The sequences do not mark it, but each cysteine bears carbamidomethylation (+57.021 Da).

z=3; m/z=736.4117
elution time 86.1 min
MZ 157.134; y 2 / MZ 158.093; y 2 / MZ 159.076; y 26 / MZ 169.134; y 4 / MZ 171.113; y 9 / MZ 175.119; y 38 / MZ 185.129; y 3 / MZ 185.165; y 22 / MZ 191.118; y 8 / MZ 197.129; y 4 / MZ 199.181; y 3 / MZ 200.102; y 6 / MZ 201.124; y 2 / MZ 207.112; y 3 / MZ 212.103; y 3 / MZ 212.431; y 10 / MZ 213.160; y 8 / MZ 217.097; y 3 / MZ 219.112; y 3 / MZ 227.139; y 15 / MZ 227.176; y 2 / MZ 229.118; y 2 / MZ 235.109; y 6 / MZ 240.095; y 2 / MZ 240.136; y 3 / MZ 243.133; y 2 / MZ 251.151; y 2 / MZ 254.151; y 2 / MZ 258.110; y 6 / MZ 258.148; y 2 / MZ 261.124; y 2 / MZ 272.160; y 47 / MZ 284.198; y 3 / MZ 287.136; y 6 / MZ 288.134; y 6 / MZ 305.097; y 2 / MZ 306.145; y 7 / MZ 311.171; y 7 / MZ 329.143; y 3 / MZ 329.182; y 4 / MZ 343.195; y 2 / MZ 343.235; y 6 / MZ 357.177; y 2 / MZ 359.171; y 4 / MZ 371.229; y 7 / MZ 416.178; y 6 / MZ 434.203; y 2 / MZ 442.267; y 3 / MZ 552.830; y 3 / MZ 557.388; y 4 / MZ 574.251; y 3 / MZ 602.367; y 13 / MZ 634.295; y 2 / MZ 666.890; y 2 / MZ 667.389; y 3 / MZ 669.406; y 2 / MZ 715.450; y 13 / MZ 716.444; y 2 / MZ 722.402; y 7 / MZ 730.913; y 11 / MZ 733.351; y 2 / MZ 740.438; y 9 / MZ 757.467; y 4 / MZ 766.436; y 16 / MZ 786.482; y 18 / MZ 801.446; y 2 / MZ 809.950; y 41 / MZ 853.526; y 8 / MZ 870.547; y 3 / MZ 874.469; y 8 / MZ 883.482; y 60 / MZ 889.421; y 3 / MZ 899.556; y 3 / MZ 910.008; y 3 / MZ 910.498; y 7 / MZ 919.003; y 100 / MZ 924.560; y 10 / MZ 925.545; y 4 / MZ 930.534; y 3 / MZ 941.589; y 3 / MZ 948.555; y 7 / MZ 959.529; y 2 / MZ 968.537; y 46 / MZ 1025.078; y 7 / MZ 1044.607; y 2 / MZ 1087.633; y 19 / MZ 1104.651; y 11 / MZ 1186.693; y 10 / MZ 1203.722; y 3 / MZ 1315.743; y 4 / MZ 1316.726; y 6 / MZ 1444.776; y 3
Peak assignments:
ion	m/z
y1	175.119
y4	557.388
y6	757.467
y7	870.547
y8	941.589
y9	1104.651
y9 2+	552.830
y10	1203.722
y10 2+	602.367
y17 2+	968.537
y18 2+	1025.078
b2	159.076
b3	272.160
y1-NH3	158.093
y5-NH3	669.406
y6-NH3	740.438
y7-NH3	853.526
y8-NH3	924.560
y9-NH3	1087.633
y10-NH3	1186.693
y17-H2O 2+	959.529
b3-H2O	254.151
internal SAQ	287.136
internal AFS-H2O	288.134
internal AFS	306.145
internal FSAQ	434.203
Peptide: SAIIAFSAQDVYALAELIRR
Certainty: probable
Elemental formula: C100H163N27O29 | Mass error: +1.0 ppm | Bonds covered: 9 of 19 | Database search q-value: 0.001 | Protein match: Helicase (HYPDE_38983, N0BGA4) | Residues: 171-190 | Observed mass: 2206.213 Da

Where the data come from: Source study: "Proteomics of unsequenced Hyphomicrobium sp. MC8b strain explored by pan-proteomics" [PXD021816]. Species: Hyphomicrobium sp. MC8b. Sample conditions: strain: MC8b; material: cells; medium: mineral minimal medium; time: exponential phase; genome: PRJEB40967. Peptides were generated by digestion with trypsin. Acquisition instrument: Q Exactive HF.